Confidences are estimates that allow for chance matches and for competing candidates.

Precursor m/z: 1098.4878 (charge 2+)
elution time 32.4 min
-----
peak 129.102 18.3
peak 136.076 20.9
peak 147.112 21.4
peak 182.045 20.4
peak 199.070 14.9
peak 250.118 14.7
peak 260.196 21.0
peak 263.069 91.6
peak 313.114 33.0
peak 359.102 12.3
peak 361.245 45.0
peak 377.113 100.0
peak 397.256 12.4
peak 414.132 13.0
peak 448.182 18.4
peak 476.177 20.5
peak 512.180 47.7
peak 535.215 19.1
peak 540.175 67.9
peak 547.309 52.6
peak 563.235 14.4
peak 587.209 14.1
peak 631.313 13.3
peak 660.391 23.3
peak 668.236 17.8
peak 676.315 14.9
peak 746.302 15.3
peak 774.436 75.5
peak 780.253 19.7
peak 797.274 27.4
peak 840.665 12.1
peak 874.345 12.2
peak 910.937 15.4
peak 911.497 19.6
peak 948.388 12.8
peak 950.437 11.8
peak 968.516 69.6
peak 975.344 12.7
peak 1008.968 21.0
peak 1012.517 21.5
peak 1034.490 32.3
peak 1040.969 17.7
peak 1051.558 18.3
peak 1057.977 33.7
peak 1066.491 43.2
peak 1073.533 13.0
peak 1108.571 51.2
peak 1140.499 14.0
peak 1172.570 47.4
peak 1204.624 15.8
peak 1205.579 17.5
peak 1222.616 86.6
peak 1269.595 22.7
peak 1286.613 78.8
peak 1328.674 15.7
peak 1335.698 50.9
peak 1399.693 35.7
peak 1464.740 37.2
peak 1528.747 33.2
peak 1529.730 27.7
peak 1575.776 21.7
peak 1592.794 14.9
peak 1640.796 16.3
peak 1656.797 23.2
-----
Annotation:
| m/z | ion |
|---|---|
| 147.112 | y1 +K |
| 260.196 | y2 +L |
| 361.245 | y3 +T |
| 547.309 | y5 +GE |
| 660.391 | y6 +L |
| 774.436 | y7 +N |
| 911.497 | y8 +H |
| 968.516 | y9 +G |
| 1172.570 | y11 +GM(ox) |
| 1286.613 | y12 +N |
| 1399.693 | y13 +I |
| 1528.747 | y14 +E |
| 1656.797 | y15 +Q |
| 1040.969 | y18++ +M(ox)NY |
| 263.069 | b2 +DM(ox) |
| 377.113 | b3 +N |
| 540.175 | b4 +Y |
| 668.236 | b5 +Q |
| 797.274 | b6 +E |
| 129.102 | y1-H2O |
| 1051.558 | y10-CH4SO |
| 1108.571 | y11-CH4SO |
| 1222.616 | y12-CH4SO |
| 1269.595 | y12-NH3 |
| 1335.698 | y13-CH4SO |
| 1464.740 | y14-CH4SO |
| 1592.794 | y15-CH4SO |
| 199.070 | b2-CH4SO |
| 313.114 | b3-CH4SO |
| 359.102 | b3-H2O |
| 476.177 | b4-CH4SO |
| 780.253 | b6-NH3 |
| 512.180 | a4 |
| 1066.491 | p-CH4SO++ |
| 535.215 | int. NYQE |
| 136.076 | imm(Y) |
Potential peptides:
- DM(ox)NYQEINGM(ox)GHNLGETLK - 99%
PTMs: oxidation on M2 and oxidation on M10; Formula: C90H142N26O34S2; Calculated monoisotopic mass: 2194.9623 Da; Mass error: -0.6 ppm; Backbone bonds with an ion: 16 of 18; Precursor neutral mass: 2194.961 Da; Stretches of unproven order: G9-M10, G15-E16

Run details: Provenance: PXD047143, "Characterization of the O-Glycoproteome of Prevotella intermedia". Derived from Prevotella intermedia ATCC 25611 = DSM 20706. Conditions of this sample: strain: ATCC 25611. The peptides come from proteins digested with trypsin. Data acquired on Orbitrap Fusion Lumos.